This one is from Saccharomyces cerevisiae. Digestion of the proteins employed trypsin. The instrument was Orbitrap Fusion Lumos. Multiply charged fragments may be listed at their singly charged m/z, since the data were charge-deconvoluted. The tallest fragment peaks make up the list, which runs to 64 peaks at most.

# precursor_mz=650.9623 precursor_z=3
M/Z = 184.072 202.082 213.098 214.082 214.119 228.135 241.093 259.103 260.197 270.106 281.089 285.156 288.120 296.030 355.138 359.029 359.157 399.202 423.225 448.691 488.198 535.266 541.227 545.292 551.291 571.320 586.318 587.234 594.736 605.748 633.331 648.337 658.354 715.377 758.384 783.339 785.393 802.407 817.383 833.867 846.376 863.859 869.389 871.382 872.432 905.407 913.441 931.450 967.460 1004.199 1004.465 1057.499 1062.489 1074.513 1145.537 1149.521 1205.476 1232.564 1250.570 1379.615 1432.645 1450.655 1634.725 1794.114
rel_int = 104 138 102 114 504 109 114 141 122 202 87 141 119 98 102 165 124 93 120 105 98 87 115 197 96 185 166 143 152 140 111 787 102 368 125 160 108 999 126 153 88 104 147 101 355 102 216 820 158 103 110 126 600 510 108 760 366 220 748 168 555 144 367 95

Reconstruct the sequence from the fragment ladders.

Taking the precursor at m/z 650.9623 with its charge of 3+, we get a neutral mass of 1949.865 Da.

In the y series, reading runs from the C-terminus and begins at water plus a proton (19.018):
y2 260.197: +241.179 = a gap that may be K + L/I (this step gives no order)
y 571.320: +311.123 = residues not identified by this step
y 658.354: +87.034 = S
y 715.377: +57.023 = G
y 802.407: +87.030 = S
y 931.450: +129.043 = E
y 1062.489: +131.039 = M
y 1149.521: +87.032 = S
y 1250.570: +101.049 = T
y 1379.615: +129.045 = E
y 1450.655: +71.040 = A
Step from the last y ion to MH+: 500.22 = residues not identified by this step

b ions in order from the N-terminus, measured from a proton (1.007):
b 214.119: +213.112 = a gap that may be G + R, or N + V (this step gives no order)
b 285.156: +71.037 = A

The complement of y 1450.655 lies 216.07 from b 285.156: a gap that may be D + T, or E + S (this step gives no order)

That gives (213.112 Da)A(216.07 Da)AETSMESGS(311.123 Da)(241.179 Da); these steps do not settle the rest.

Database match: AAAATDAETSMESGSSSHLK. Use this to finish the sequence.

AAA weighs 213.111, for the gap of 213.112.
TD weighs 216.075, for the gap of 216.07.
SSH weighs 311.123, for the gap of 311.123.
LK weighs 241.179, for the gap of 241.179.
The peptide's calculated mass is 1949.864 Da.

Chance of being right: 0.99
Marked peaks:
  214.119 b3
  260.197 y2
  285.156 b4
  288.120 int ATD
  359.157 int AATD
  571.320 y5
  658.354 y6
  715.377 y7
  783.339 y15(2+)
  802.407 y8
  833.867 y16(2+)
  869.389 y17(2+)
  871.382 b10-18
  913.441 y9-18
  931.450 y9
  1062.489 y10
  1149.521 y11
  1232.564 y12-18
  1250.570 y12
  1379.615 y13
  1432.645 y14-18
  1450.655 y14